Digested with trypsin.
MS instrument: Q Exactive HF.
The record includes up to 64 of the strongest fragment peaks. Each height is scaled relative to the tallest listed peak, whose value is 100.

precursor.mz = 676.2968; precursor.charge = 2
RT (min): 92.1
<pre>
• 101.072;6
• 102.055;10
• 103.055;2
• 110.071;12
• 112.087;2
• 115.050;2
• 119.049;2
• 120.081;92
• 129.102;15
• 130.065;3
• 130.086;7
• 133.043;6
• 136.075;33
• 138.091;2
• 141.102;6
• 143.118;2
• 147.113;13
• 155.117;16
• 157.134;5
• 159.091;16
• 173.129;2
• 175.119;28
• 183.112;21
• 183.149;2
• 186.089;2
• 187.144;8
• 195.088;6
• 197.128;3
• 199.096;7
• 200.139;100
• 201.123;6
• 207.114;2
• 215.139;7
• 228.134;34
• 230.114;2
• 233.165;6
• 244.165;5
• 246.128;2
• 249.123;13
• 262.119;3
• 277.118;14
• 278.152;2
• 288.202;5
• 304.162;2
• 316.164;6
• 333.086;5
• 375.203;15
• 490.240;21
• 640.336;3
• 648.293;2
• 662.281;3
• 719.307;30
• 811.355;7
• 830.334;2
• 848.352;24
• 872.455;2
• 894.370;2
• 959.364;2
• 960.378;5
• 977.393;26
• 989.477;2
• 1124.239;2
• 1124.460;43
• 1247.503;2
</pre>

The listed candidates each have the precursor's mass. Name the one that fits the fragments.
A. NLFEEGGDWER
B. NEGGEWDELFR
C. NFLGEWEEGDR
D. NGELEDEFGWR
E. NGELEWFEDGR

A, that is, NLFEEGGDWER. Matching the b and y ions to the spectrum gives 10 for A, 1 for B, 4 for C, 1 for D and 1 for E.

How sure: 0.99
Annotation:
mz,ion
102.055,E immonium
112.087,R-NH3 immonium
115.050,int(GG)
120.081,F immonium
159.091,W immonium
175.119,y1
200.139,a2
228.134,b2
249.123,int(FE-CO)
277.118,int(FE)
304.162,y2
375.203,b3
490.240,y3
662.281,y5
719.307,y6
830.334,y7-H2O
848.352,y7
960.378,y8-NH3
977.393,y8
1124.460,y9